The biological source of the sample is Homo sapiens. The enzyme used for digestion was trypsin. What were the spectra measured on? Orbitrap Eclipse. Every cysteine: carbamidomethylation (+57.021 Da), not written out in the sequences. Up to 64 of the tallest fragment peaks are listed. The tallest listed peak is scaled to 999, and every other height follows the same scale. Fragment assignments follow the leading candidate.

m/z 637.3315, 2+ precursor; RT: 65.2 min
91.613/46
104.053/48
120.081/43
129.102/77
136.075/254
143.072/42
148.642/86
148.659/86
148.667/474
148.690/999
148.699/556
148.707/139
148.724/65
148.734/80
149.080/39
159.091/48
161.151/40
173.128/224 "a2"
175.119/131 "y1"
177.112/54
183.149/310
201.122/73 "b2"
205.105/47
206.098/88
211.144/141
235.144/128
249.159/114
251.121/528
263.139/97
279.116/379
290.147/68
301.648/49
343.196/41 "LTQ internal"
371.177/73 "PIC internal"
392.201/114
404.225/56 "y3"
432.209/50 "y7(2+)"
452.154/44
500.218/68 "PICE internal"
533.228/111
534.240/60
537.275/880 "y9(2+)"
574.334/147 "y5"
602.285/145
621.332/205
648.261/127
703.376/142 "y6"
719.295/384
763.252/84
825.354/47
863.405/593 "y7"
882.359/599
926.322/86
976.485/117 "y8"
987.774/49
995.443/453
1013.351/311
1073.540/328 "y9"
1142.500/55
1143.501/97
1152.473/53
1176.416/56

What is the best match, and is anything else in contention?
- SLPICEGLTQR	99%